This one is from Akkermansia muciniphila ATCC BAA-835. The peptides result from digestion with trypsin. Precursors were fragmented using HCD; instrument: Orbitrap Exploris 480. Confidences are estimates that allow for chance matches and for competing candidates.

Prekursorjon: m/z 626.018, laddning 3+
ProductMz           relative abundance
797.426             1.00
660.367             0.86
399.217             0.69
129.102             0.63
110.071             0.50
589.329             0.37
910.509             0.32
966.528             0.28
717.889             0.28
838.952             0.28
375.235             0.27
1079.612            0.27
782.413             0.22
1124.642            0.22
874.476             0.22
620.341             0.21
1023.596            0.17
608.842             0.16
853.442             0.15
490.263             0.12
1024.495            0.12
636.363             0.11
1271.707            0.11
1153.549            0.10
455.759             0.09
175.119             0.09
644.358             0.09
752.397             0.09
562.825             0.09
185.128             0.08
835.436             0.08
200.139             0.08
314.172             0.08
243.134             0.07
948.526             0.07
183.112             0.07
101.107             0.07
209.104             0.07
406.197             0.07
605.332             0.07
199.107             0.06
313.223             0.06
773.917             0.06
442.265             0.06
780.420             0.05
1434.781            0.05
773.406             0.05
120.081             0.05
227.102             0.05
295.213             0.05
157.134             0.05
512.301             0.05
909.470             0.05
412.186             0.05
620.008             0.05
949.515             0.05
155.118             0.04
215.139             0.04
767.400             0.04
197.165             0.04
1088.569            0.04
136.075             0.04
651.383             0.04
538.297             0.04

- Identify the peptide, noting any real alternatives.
    KALEYFTLIHAVDSLR, 99%

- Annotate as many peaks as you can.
  y7 at 797.426, y6 at 660.367, y7²⁺ at 399.217, immonium H at 110.071, y5 at 589.329, y8 at 910.509, b8 at 966.528, y12²⁺ at 717.889, y14²⁺ at 838.952, y3 at 375.235, b9 at 1079.612, y13²⁺ at 782.413, y10 at 1124.642, y15²⁺ at 874.476, prec-NH3³⁺ at 620.341, y9 at 1023.596, b10²⁺ at 608.842, b7 at 853.442, y4 at 490.263, y11²⁺ at 636.363, y11 at 1271.707, y8²⁺ at 455.759, y1 at 175.119, b11²⁺ at 644.358, b6 at 752.397, y10²⁺ at 562.825, int(AL) at 185.128, b7-H2O at 835.436, b2 at 200.139, int(ALE) at 314.172, int(LE) at 243.134, b8-H2O at 948.526, b2-NH3 at 183.112, a1 at 101.107, int(HA) at 209.104, int(LEY) at 406.197, b5 at 605.332, b3 at 313.223, b4 at 442.265, y12 at 1434.781, y13-H2O²⁺ at 773.406, immonium F at 120.081, b3-H2O at 295.213, int(AL-CO) at 157.134, y9²⁺ at 512.301, int(YFT) at 412.186, prec-H2O³⁺ at 620.008, int(TL) at 215.139, immonium Y at 136.075

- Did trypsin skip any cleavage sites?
  Cleavage was missed after K1, for a total of 1.

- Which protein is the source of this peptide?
  Pyridoxal phosphate homeostasis protein (Amuc_1763, B2UMM5), residues 87 to 102.

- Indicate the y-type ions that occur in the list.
  y1, y3, y4, y5, y6, y7, y8, y9, y10, y11, y12, y13, y14 and y15.

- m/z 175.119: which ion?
  m/z 175.119: y1, the last residue (R), charge 1+.